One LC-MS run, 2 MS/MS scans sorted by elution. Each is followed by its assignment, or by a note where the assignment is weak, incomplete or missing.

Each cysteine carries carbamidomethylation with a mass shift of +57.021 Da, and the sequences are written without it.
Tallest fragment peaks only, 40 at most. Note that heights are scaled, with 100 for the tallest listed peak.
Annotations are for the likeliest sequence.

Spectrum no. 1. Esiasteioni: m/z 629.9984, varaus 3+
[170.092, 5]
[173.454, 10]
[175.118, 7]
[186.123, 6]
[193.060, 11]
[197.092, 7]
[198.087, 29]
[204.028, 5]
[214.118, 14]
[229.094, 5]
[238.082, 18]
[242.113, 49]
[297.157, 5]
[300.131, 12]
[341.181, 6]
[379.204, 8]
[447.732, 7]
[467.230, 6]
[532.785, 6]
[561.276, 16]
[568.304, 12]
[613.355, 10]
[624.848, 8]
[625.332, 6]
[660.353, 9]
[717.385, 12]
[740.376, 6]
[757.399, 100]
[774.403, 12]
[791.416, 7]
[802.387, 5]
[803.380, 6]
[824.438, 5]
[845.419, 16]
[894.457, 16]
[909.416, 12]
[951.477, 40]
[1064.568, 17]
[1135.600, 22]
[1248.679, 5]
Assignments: 175.118: y1, 214.118: a2, 229.094: internal-NGG, 242.113: b2, 300.131: internal-NGGA, 341.181: b3, 379.204: y8 2+, 447.732: y9 2+, 467.230: y10-H2O 2+, 532.785: y11 2+, 561.276: y6, 568.304: y12 2+, 624.848: y13 2+, 660.353: y7, 717.385: y16 2+, 740.376: y8-NH3, 757.399: y8, 774.403: y17 2+, 791.416: b18-H2O 2+, 824.438: b9, 894.457: y9, 951.477: y10, 1064.568: y11, 1135.600: y12, 1248.679: y13
Best candidate: (+26)-TNVNGGAIALGHPVGASGNR
Confidence: 0.80
Other candidates: none of these (prob. 0.20)
Neutral mass: 1886.973 Da

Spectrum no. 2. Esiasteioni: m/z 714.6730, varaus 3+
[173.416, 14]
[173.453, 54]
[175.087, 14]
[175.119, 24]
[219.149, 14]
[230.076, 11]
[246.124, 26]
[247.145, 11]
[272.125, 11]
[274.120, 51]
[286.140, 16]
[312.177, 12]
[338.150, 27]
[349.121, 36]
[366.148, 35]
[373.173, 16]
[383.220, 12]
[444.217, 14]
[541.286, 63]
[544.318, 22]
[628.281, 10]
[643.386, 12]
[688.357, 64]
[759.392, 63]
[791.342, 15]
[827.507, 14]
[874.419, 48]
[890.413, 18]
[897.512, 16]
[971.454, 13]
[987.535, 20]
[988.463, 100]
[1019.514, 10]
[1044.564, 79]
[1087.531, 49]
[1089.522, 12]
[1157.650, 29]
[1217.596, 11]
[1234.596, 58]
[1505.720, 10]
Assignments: 175.119: y1, 219.149: internal-VF-CO, 230.076: internal-ND, 246.124: internal-W(ox)A-CO, 247.145: internal-VF, 272.125: internal-GDV, 274.120: internal-W(ox)A, 286.140: internal-LGD, 312.177: y2, 338.150: a2, 366.148: b2, 373.173: internal-SLGD, 383.220: y3, 541.286: y5, 688.357: y6, 759.392: y7, 791.342: b7-H2O, 874.419: y8, 890.413: b8-H2O, 988.463: y9, 1087.531: y10, 1234.596: y11, 1505.720: y14
Best candidate: YW(ox)ASLGDVFVNDAFGTAHR
Confidence: 0.75
Other candidates: none of these (prob. 0.25)
Neutral mass: 2140.997 Da

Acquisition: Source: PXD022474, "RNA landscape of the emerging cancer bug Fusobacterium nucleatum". In terms of species, the sample is from Fusobacterium nucleatum subsp. nucleatum ATCC 23726. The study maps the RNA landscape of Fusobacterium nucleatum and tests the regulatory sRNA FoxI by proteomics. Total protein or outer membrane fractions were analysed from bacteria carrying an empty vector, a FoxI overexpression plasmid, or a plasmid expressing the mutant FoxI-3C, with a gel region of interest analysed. Sample details: strain: ATCC 23726. Digested with trypsin. The measurements used Orbitrap Fusion as the mass spectrometer and HCD for fragmentation.